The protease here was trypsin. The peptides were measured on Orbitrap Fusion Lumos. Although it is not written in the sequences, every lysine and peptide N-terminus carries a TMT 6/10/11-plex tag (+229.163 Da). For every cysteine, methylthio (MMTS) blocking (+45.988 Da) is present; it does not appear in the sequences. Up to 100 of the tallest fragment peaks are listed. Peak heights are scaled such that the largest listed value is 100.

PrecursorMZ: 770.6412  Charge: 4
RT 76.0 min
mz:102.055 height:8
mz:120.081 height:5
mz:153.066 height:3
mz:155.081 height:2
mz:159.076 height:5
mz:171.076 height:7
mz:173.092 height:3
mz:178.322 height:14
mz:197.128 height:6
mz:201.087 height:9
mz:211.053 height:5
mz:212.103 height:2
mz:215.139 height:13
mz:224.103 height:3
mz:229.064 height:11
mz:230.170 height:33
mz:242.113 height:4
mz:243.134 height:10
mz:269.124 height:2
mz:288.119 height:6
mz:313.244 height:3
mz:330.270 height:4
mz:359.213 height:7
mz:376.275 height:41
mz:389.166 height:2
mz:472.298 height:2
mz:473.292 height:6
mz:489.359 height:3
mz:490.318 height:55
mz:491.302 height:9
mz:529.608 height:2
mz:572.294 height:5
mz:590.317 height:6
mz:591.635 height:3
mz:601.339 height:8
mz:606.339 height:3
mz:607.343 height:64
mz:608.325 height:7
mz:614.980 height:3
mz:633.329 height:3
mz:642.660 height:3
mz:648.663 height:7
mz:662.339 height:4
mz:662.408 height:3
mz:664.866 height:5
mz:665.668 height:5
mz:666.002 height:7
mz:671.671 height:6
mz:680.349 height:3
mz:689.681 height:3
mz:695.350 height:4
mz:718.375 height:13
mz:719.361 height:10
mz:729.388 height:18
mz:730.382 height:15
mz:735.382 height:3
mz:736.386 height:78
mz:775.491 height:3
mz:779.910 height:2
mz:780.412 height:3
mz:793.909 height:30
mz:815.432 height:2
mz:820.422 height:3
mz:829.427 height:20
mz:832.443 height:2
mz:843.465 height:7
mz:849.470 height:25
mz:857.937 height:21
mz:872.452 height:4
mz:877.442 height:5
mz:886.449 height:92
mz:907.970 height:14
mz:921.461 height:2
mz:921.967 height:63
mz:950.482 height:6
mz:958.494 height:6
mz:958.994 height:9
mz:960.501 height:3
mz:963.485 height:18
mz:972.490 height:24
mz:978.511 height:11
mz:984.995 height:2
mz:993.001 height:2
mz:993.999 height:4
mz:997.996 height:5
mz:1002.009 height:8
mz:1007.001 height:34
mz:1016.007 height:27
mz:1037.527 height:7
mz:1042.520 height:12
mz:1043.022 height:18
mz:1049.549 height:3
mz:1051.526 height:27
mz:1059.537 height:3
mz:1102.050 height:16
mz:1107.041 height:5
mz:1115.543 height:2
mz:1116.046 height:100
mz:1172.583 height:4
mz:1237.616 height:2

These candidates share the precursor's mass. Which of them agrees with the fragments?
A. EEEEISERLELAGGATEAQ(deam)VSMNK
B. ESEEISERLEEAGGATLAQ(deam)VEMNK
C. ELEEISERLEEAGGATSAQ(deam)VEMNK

Option C.

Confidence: 0.99
Assigned peaks: 102.055 = immonium E; 155.081 = internal AT-18; 159.076 = internal SA; 173.092 = internal AT; 201.087 = internal EA; 215.139 = internal LE-28; 230.170 = whole tag; 243.134 = internal LE; 288.119 = internal SAQ(deam); 359.213 = b1; 376.275 = y1; 389.166 = internal TSAQ(deam); 472.298 = b2; 473.292 = y2-17; 490.318 = y2; 601.339 = b3; 608.325 = b8(2+); 664.866 = b9(2+); 729.388 = b10(2+); 730.382 = b4; 793.909 = b11(2+); 820.422 = b12-18(2+); 829.427 = b12(2+); 832.443 = y5-17; 843.465 = b5; 849.470 = y5; 857.937 = b13(2+); 877.442 = b14-18(2+); 886.449 = b14(2+); 921.967 = b15(2+); 960.501 = y6-18; 963.485 = b16-18(2+); 972.490 = b16(2+); 978.511 = y6; 1002.009 = y17-18(2+); 1007.001 = b17-18(2+); 1016.007 = b17(2+); 1042.520 = b18-18(2+); 1043.022 = b18-18(2+) isotope; 1049.549 = y7; 1051.526 = b18(2+); 1059.537 = b7; 1107.041 = b19-18(2+); 1116.046 = b19(2+)